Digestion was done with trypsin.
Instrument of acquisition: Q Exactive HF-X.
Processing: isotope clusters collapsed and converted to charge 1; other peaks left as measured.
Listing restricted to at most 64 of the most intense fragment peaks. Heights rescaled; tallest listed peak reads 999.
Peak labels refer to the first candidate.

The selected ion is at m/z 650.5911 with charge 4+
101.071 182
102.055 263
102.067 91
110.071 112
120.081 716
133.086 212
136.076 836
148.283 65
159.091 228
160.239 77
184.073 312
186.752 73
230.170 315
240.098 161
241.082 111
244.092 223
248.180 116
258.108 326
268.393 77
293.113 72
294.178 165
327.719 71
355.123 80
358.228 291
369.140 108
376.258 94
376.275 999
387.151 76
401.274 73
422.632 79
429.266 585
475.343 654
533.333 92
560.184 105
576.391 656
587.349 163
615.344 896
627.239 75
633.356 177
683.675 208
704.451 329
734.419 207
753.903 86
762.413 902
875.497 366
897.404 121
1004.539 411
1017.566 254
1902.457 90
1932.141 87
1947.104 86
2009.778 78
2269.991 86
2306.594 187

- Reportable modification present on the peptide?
  Yes. What should be reported: a TMT 6/10/11-plex tag on the N-terminus and a TMT 6/10/11-plex tag on K17.

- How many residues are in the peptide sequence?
  Its length is 17 residues.

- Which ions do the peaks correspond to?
  y1 +K(tmt) at 376.28; y2 +V at 475.34; y3 +T at 576.39; y4 +Q at 704.45; b1 +(tmt)-Q at 358.23; b2 +A at 429.27; b3 +W at 615.34; b4 +F at 762.41; b5 +I at 875.50; b6 +E at 1004.54; a2 at 401.27; a3 at 587.35; a4 at 734.42; int. EQ-H2O at 240.10; int. EN at 244.09; int. EQ at 258.11; int. EY at 293.11; int. EEQ-H2O at 369.14; int. EEQ at 387.15; imm(Q) at 101.07; imm(E) at 102.06; imm(F) at 120.08; imm(Y) at 136.08; imm(W) at 159.09; whole tag at 230.17

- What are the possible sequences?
  (tmt)-QAWFIENEEQEYVQTVK(tmt) [0.99]

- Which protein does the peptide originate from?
  Annexin A1 (ANXA1, P04083), residues 10 to 26.